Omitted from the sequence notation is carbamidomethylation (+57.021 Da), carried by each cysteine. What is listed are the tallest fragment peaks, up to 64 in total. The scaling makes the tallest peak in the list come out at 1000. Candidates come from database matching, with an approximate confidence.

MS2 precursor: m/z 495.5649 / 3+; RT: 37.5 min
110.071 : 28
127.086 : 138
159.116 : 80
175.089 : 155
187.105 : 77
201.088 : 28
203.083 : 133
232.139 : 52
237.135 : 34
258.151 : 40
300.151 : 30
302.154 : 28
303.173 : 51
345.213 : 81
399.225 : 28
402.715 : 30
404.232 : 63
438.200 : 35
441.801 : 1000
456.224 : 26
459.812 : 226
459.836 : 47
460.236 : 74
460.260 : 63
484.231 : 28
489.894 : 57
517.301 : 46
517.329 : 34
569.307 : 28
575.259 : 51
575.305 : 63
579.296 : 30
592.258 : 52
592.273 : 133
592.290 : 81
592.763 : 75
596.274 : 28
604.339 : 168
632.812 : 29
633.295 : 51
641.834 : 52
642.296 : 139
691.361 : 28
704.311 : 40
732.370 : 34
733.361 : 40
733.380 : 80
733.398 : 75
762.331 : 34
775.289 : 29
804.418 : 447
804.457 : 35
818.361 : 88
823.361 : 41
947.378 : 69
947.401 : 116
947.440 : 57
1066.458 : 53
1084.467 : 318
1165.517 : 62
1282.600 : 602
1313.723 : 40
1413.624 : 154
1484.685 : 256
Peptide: AMVVHENEDDLGR
Reliability: firm
Formula: C60H97N19O23S | Precursor mass error: +0.2 ppm | Explained intensity: 34% | Cleavages seen: 9 of 12 | Precursor neutral mass: 1483.673 Da | Order not fixed by the main ion series: E8-D9, D10-L11, G12-R13
Marked peaks: 1282.600 [y11], 1084.467 [y9], 175.089 [a2], 1413.624 [y12], 203.083 [b2], 592.273 [y10(2+)], 947.401 [y8], 818.361 [y7], 460.260 [y4], 1165.517 [y10-H2O], 489.894 [precursor-NH3(3+)], 1066.458 [y9-H2O], 232.139 [y2], 633.295 [y11-NH3(2+)], 704.311 [y6], 632.812 [y11-H2O(2+)], 110.071 [imm(H)], 302.154 [b3]

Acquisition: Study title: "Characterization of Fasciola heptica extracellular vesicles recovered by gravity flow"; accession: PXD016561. Origin (species): Fasciola hepatica. Sample conditions: material: extracellular vesicles from excretory-secretory products; time: adult stage, 5 h culture; extract: gravity flow dialysis isolation. The digesting enzyme was trypsin.